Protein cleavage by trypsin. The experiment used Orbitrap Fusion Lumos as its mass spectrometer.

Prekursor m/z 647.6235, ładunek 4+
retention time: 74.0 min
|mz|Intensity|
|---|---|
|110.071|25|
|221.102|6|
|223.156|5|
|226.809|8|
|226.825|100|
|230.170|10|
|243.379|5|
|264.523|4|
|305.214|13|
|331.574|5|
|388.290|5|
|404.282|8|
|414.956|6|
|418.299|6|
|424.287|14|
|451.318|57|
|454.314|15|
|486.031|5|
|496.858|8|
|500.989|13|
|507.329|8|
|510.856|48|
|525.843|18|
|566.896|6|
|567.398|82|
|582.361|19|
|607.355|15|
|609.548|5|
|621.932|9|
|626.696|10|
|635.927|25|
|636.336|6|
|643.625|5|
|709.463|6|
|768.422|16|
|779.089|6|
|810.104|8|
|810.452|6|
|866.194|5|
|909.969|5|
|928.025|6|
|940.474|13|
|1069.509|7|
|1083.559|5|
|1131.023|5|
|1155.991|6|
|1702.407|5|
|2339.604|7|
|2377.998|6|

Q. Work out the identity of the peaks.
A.
ion	m/z
y(1)	451.318
y(2)	582.361
y(4)	768.422
y(6)	940.474
y(7)	1069.509
b(1)	418.299
b(3)++	454.314
b(4)++	510.856
b(5)++	567.398
b(6)++	635.927
b(6)+++	424.287
b(7)++	709.463
b(11)+++	607.355
imm(H)	110.071
intact tag	305.214

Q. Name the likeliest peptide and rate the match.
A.
1) [+304.2071]-LK[+304.2071]GIIHFTEGDGEMK[+304.2071] - very strong

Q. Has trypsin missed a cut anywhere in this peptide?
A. The sequence shows 1: after K2.

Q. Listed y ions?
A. y1, y2, y4, y6 and y7.